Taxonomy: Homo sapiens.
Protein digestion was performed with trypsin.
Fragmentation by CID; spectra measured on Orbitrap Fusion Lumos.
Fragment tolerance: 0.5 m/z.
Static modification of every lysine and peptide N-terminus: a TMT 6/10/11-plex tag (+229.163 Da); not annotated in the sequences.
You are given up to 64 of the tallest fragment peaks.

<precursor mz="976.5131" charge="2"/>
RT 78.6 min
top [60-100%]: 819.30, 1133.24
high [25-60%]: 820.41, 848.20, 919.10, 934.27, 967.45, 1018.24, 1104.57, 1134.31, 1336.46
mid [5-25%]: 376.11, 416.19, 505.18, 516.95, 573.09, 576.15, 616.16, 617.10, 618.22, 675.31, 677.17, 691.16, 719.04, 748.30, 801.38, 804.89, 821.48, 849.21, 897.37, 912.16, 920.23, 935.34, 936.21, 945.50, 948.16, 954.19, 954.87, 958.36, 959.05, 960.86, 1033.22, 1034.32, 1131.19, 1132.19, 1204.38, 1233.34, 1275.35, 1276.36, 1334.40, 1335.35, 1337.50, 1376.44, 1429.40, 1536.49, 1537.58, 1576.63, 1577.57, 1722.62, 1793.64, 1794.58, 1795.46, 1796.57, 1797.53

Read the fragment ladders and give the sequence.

The precursor m/z of 976.5131 at charge 2+ translates to a neutral mass of 1951.012 Da.

y ladder (C-terminus first), start = water + proton (19.018):
y1 376.11: +357.09 = K(+229.16)
y2 505.18: +129.07 = E
y3 576.15: +70.97 = A
y4 677.17: +101.02 = T
y5 748.30: +71.13 = A
y6 819.30: +71.00 = A
y7 934.27: +114.97 = D
y8 1033.22: +98.95 = V
y9 1104.57: +71.35 = A
y10 1233.34: +128.77 = E
y11 1334.40: +101.06 = T
y13 1536.49: +202.09 = possibly A + M, or C + V, or D + S, or T + T
Final y -> MH+: 415.53 = possibly W, or A + D, or E + G, or S + V, after taking off the terminal +229.16

b-ion ladder, read starting at the N-terminus, from a single proton (1.007):
b? 416.19: +415.18 = possibly W, or A + D, or E + G, or S + V, after taking off the terminal +229.16
b? 516.95: +100.76 = T
b? 618.22: +101.27 = T
b? 719.04: +100.82 = T
b? 848.20: +129.16 = E
b? 919.10: +70.90 = A
b? 1018.24: +99.14 = V
b? 1133.24: +115.00 = D
b? 1204.38: +71.14 = A
b? 1275.35: +70.97 = A
b? 1376.44: +101.09 = T
b? 1576.63: +200.19 = possibly A + E, or C + P, or L/I + S, or T + V
Delta (MH+ - H2O - last b): 357.38 = K(+229.16)

Combined: [415.18 Da]TTTEAVDAATAEK. These steps give only the mass of each gap.

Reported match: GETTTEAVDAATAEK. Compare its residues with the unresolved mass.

Gap 415.18 -> (tmt)-GE (415.227)
Calculated mass 1951.015 Da; observed 1951.012 Da.

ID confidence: almost certain
Annotated peaks: 819.30 y6, 1133.24 b9, 967.45 parent-H2O^2, 848.20 b6, 820.41 y6 13C, 934.27 y7, 1104.57 y9, 1134.31 b9 13C, 919.10 b7, 1018.24 b8, 376.11 y1, 677.17 y4, 1204.38 b10, 416.19 b2, 748.30 y5, 1576.63 b14, 505.18 y2, 1334.40 y11, 618.22 b4, 1275.35 b11, 935.34 y7 13C, 1536.49 y13, 576.15 y3, 1033.22 y8, 516.95 b3, 920.23 b7 13C, 1577.57 b14 13C, 801.38 y6-H2O, 1233.34 y10, 1537.58 y13 13C, 849.21 b6 13C, 1429.40 b13-H2O, 1376.44 b12, 719.04 b5, 691.16 a5, 1276.36 b11 13C